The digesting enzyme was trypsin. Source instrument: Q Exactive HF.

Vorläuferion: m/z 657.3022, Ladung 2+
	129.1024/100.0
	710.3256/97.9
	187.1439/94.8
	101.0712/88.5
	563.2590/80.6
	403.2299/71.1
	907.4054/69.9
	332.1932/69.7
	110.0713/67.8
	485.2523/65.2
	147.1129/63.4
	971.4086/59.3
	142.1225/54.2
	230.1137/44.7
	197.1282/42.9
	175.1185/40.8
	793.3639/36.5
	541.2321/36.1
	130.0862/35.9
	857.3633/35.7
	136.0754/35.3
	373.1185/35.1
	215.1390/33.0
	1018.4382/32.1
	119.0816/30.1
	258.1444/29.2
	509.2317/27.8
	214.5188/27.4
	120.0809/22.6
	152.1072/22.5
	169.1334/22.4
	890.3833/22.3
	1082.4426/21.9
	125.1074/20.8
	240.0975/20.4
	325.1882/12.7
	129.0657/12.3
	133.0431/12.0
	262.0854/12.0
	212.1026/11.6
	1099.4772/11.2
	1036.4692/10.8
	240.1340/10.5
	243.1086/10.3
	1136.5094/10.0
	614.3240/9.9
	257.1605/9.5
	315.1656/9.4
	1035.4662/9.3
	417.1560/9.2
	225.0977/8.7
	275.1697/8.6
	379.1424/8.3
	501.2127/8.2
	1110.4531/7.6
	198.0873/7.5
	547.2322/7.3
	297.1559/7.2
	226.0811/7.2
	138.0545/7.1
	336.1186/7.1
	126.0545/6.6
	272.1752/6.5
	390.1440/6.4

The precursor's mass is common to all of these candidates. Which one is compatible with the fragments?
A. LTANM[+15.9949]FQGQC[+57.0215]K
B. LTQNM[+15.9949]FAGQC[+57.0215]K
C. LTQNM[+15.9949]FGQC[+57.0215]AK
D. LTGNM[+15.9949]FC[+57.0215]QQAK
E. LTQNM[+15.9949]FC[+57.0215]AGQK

The peptide is LTQNM[+15.9949]FC[+57.0215]AGQK (E).

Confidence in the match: 99%
What each peak is:
m/z 147.11: y1
m/z 275.17: y2
m/z 332.19: y3
m/z 403.23: y4
m/z 563.26: y5
m/z 710.33: y6
m/z 857.36: y7
m/z 971.41: y8
m/z 215.14: b2
m/z 129.10: y1-H2O
m/z 130.09: y1-NH3
m/z 257.16: y2-H2O
m/z 258.14: y2-NH3
m/z 315.17: y3-NH3
m/z 793.36: y7-CH4SO
m/z 907.41: y8-CH4SO
m/z 1035.47: y9-CH4SO
m/z 1082.44: y9-NH3
m/z 1136.51: y10-CH4SO
m/z 197.13: b2-H2O
m/z 325.19: b3-H2O
m/z 187.14: a2
m/z 129.07: int(AG)
m/z 212.10: int(TQ-H2O)
m/z 230.11: int(TQ)
m/z 243.11: int(QN)
m/z 262.09: int(NM[+15.9949])
m/z 379.14: int(FC[+57.0215]A)
m/z 390.14: int(QNM[+15.9949])
m/z 417.16: int(C[+57.0215]AGQ)
m/z 101.07: imm. Q
m/z 120.08: imm. F
m/z 133.04: imm. C(cam)
m/z 1036.47: y9-CH4SO isotope